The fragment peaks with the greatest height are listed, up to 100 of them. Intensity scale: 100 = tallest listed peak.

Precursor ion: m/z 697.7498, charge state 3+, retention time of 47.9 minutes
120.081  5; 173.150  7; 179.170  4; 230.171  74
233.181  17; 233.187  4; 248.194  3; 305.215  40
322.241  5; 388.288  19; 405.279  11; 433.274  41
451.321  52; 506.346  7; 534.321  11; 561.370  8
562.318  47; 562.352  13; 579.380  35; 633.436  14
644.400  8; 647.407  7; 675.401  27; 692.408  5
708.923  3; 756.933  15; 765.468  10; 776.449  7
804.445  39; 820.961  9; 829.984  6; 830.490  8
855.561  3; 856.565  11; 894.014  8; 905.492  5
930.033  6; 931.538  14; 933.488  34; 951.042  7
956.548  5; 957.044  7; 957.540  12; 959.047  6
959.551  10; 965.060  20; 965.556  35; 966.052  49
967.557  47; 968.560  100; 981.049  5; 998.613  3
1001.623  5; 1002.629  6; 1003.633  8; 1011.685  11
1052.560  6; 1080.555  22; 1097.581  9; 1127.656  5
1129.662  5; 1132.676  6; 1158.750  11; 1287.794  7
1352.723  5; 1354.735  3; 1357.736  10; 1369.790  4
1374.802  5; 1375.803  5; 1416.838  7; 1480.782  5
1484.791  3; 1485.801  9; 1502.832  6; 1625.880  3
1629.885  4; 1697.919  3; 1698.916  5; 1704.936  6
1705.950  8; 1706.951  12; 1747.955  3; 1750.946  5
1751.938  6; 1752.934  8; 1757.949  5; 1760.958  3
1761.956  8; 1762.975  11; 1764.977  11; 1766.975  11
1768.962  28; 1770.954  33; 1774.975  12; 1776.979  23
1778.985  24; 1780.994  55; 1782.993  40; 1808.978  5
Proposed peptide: [TMTpro]-QELEEFK[TMTpro]QK[TMTpro] - very high
Molecular formula: C76[13C]21H158N16[15N]6O27
Precursor mass error: +3.9 ppm
Intensity explained: 35%
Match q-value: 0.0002
Source protein: Protein PET100 homolog, mitochondrial (Pet100, P0DJE0)
Protein positions: 51-59
Organism: Mus musculus
Peak annotations: Imm-F at 120.081; cleaved tag at 305.215; a1 at 405.279; b1 at 433.274; y1 at 451.321; y3(2+) at 506.346; a2 at 534.321; y2-H2O at 561.370; b2 at 562.318; y2-NH3 at 562.352; y2 at 579.380; y5(2+) at 644.400; a3 at 647.407; b3 at 675.401; y6(2+) at 708.923; b7(2+) at 756.933; y7(2+) at 765.468; a4 at 776.449; b4 at 804.445; b8(2+) at 820.961; y8(2+) at 829.984; y8(2+) M+1 at 830.490; a5 at 905.492; b5 at 933.488; y3 at 1011.685; a6 at 1052.560; b6 at 1080.555; y4 at 1158.750; y5 at 1287.794; y6 at 1416.838

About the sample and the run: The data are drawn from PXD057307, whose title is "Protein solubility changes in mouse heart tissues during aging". organism=Mus musculus. Digestion: trypsin. Setup: Q Exactive HF, HCD.